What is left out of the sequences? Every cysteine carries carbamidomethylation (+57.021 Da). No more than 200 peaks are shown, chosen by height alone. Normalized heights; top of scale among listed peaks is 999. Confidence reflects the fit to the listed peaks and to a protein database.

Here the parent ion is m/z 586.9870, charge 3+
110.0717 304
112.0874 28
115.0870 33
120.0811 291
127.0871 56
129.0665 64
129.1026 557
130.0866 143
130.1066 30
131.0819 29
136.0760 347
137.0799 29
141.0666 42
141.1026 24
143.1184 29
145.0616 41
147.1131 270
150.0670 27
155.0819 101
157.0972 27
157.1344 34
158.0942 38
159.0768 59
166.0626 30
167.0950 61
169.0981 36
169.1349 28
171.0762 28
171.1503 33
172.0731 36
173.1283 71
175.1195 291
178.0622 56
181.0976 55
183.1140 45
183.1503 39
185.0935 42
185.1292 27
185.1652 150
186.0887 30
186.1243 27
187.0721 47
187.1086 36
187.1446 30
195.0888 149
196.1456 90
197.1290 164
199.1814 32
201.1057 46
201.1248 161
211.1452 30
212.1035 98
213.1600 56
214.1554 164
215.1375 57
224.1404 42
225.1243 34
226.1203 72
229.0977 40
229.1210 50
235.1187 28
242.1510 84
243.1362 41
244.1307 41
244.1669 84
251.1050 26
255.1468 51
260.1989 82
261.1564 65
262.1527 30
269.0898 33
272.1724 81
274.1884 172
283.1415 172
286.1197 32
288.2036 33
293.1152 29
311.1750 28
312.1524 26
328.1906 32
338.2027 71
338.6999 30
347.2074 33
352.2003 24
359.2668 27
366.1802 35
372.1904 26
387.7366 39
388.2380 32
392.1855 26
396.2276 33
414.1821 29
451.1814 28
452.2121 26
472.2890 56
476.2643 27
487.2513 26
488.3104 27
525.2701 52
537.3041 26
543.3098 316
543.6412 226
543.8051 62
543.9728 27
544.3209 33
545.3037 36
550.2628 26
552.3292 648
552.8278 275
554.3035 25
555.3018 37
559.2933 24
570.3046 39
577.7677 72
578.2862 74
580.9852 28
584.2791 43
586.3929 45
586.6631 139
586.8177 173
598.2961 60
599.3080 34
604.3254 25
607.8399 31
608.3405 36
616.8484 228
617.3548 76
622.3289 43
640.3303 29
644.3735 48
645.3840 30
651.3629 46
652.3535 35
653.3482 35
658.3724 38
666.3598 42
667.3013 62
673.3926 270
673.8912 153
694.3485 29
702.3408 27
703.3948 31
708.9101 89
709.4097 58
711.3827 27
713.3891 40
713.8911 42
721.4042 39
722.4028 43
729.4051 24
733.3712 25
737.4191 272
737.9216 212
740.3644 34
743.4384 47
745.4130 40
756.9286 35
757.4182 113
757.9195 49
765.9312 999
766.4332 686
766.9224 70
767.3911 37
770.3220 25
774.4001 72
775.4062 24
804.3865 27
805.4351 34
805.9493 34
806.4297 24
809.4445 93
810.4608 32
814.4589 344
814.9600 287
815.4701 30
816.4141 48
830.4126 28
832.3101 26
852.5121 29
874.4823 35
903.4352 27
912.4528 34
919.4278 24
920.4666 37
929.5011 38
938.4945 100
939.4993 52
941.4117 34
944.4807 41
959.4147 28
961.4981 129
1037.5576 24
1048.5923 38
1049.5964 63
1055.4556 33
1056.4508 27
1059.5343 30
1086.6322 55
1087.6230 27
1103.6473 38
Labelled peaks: 175.1195 [y_1 +R]; 262.1527 [y_2 +S]; 472.2890 [y_4 +PL]; 1103.6473 [y_10]; 552.3292 [y_10^2+]; 616.8484 [y_11^2+ +E]; 673.3926 [y_12^2+ +L]; 708.9101 [y_13^2+ +A]; 737.4191 [y_14^2+ +G]; 765.9312 [y_15^2+ +G]; 814.4589 [y_16^2+ +P]; 543.3098 [y_16^3+]; 286.1197 [b_3 +MPG]; 414.1821 [b_5 +GA]; 158.0942 [y_1-NH3]; 852.5121 [y_8-NH3]; 607.8399 [y_11-H2O^2+]; 608.3405 [y_11-NH3^2+]; 756.9286 [y_15-H2O^2+]; 757.4182 [y_15-NH3^2+]; 805.9493 [y_16-NH3^2+]; 201.1057 [a_2]; 580.9852 [p-H2O^3+]; 186.0887 [GGA internal]; 212.1035 [PGG internal]; 242.1510 [GAL internal]; 283.1415 [PGGA internal]; 396.2276 [PGGAL internal]; 476.2643 [PHAGL internal]; 525.2701 [PGGALE internal]; 110.0717 [imm(H)]; 112.0874 [imm(R-NH3)]; 543.6412 [y_16^3+ M+1]; 543.9728 [y_16^3+ M+2]; 552.8278 [y_10^2+ M+1]; 617.3548 [y_11^2+ M+1]; 673.8912 [y_12^2+ M+1]; 709.4097 [y_13^2+ M+1]; 737.9216 [y_14^2+ M+1]; 757.9195 [y_15-NH3^2+ M+1]; 766.4332 [y_15^2+ M+1]; 814.9600 [y_16^2+ M+1]
Top hit: MPGGALEPHAGLRPLSR, 99%
Mods: none; Elemental formula: C76H127N25O21S; Monoisotopic mass: 1757.9359 Da; Precursor error: +1.9 ppm; Explained intensity: 44%; Bonds covered: 10 of 16; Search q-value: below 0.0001; Protein match: Protein FAM83H (FAM83H, Q6ZRV2); Species: Homo sapiens

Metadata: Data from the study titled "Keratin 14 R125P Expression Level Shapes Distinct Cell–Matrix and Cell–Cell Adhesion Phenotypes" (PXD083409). The sample was sourced from Homo sapiens. Experimental condition: material: integrin adhesion complexes from keratinocytes; time: 72 h culture; extract: DTBP-crosslinked integrin adhesion complex isolation, in-gel trypsin digestion. Proteins were proteolysed with trypsin. Source instrument: Q Exactive HF.